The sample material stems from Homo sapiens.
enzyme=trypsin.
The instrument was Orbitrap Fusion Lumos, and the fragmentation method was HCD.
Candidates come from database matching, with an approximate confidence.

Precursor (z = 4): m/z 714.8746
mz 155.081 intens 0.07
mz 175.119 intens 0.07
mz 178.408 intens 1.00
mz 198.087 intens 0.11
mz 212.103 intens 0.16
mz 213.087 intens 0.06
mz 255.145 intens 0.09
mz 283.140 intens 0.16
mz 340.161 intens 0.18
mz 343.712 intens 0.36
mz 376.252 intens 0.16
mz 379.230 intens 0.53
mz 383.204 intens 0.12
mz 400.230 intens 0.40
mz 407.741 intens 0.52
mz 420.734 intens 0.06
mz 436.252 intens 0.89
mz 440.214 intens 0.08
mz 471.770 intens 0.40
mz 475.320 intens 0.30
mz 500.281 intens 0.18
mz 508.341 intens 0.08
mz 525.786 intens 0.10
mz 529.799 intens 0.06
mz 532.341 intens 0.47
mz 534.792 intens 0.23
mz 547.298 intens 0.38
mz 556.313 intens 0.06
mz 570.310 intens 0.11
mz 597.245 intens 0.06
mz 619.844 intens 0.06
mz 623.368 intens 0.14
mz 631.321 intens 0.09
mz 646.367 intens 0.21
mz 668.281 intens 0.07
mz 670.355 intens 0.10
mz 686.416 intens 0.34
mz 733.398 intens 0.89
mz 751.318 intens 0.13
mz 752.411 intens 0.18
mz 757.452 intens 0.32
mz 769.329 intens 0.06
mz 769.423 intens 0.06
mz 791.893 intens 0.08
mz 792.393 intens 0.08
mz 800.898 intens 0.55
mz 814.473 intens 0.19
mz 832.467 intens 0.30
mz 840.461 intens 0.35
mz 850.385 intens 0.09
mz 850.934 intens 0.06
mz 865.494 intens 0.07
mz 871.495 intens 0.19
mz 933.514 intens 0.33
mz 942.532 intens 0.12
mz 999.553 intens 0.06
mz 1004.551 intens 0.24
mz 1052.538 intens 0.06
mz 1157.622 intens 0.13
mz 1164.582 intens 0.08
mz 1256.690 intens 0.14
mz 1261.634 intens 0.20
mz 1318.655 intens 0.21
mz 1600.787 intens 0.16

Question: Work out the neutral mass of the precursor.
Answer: 2855.469 Da, where the mass equals 4 times (m/z − 1.00728).

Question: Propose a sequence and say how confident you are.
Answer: (+304.21)-AVGPGAGGAGSAVPGGAGPC(+57.02)ATVSVFPGAR
Posterior probability: 99%

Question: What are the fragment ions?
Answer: int. GP (155.08) | y1 (175.12) | int. GPG (212.10) | int. GPGA (283.14) | int. PGAGG (340.16) | b1 (376.25) | y4-NH3 (383.20) | y4 (400.23) | b2 (475.32) | b3 (532.34) | y5 (547.30) | y12++ (631.32) | y6 (646.37) | b5 (686.42) | y7 (733.40) | b6 (757.45) | y17-H2O++ (791.89) | y17-H2O++ iso1 (792.39) | y17++ (800.90) | b7 (814.47) | y8 (832.47) | b8 (871.50) | y9 (933.51) | b9 (942.53) | b10 (999.55) | y10 (1004.55) | b12 (1157.62) | y11 (1164.58) | b13 (1256.69) | y12 (1261.63) | y13 (1318.66) | y17 (1600.79)

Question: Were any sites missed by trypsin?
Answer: Zero missed sites.

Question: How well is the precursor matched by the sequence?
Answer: Theoretical m/z 714.8741; mass error +0.7 ppm.

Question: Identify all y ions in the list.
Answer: y1, y4, y5, y6, y7, y8, y9, y10, y11, y12, y13 and y17.

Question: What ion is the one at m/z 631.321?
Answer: Ion: y12++. m/z: 631.321. Corresponds to the last 12 residues (PCATVSVFPGAR), charge 2+.